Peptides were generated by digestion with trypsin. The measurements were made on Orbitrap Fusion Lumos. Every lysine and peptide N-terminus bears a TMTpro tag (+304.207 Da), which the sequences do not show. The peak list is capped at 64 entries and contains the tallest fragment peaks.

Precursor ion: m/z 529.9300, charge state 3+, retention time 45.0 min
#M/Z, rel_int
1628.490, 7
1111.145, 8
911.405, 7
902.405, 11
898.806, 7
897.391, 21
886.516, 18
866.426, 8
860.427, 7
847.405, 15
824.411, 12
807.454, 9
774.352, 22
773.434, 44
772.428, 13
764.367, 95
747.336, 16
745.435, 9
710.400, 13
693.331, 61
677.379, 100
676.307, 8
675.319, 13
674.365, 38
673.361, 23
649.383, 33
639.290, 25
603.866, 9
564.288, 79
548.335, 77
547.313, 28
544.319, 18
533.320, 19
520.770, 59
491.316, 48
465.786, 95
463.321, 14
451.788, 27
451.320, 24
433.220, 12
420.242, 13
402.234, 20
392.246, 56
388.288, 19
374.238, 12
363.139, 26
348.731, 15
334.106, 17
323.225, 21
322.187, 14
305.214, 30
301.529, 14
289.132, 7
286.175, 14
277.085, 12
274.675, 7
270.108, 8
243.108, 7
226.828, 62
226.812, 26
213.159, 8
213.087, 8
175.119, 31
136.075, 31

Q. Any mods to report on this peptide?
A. Yes, the peptide carries oxidation on M5.

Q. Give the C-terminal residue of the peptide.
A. Arginine, i.e. R.

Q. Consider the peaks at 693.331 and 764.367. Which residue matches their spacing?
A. Between the peaks lies a gap of 71.036, matching alanine (A), for which the residue mass is 71.037.

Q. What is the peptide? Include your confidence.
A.
- SVGEM[Oxidation]AENQFR | 0.99

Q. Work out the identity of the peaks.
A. 175.119 [y1+], 305.214 [whole tag], 322.187 [y2+], 334.106 [internal GEM[Oxidation]], 392.246 [b1+], 433.220 [y3-NH3+], 463.321 [a2+], 491.316 [b2+], 548.335 [b3+], 564.288 [y4+], 649.383 [a4+], 675.319 [y5-H2O+], 676.307 [y5-NH3+], 677.379 [b4+], 693.331 [y5+], 747.336 [y6-NH3+], 764.367 [y6+], 824.411 [b5+], 847.405 [y7-CH4SO+], 911.405 [y7+]